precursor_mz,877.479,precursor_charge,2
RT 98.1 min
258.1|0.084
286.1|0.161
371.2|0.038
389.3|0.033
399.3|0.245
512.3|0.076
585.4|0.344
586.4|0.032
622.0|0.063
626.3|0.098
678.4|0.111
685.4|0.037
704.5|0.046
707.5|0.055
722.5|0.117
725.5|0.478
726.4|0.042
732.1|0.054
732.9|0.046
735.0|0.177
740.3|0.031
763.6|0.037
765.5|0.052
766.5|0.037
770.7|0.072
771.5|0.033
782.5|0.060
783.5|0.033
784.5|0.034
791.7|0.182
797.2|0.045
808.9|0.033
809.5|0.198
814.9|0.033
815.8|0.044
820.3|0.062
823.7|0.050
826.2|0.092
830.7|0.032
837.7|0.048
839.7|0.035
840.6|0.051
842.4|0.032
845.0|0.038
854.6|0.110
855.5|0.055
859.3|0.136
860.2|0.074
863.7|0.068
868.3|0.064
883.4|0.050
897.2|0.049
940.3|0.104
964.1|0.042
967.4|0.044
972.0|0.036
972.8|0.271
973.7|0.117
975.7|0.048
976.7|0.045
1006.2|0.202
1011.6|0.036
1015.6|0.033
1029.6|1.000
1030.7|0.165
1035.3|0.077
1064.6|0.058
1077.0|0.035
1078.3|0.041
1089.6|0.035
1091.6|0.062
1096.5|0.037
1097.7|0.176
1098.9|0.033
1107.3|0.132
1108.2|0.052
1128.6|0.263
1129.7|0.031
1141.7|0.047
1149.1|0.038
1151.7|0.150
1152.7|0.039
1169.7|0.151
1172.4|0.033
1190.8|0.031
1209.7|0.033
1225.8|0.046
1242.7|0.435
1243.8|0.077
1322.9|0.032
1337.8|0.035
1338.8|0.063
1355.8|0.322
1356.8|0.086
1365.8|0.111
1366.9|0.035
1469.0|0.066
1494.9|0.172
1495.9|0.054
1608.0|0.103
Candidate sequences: {"[Carbamidomethyl]-DLILNVGYSHPVEIK": "70%"}
Assigned peaks: a2 258.1, b2 286.1, y3 389.3, b3 399.3, b4 512.3, y5 585.4, y5 13C 586.4, y11++ 622.0, b5 626.3, y12++ 678.4, y6-H2O 704.5, b6-H2O 707.5, y6 722.5, b6 725.5, b6 13C 726.4, y13++ 735.0, b7-NH3 765.5, b7 782.5, b7 13C 783.5, y14++ 791.7, y7 809.5, y9-H2O 1011.6, b9-NH3 1015.6, y9 1029.6, y9 13C 1030.7, y10 1128.6, y10 13C 1129.7, b10-H2O 1151.7, b10 1169.7, y11 1242.7, y11 13C 1243.8, y12-NH3 1338.8, y12 1355.8, y12 13C 1356.8, b12 1365.8, b12 13C 1366.9, y13 1469.0, b13 1494.9, b13 13C 1495.9, b14 1608.0

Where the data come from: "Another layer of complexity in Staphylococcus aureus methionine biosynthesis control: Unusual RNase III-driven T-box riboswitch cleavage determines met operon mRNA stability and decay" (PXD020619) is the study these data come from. Taxon: Staphylococcus aureus subsp. aureus str. Newman. Proteins were subjected to digestion with trypsin. Fragmentation | CID. Fragments were measured at unit resolution, so match them within 0.5 m/z.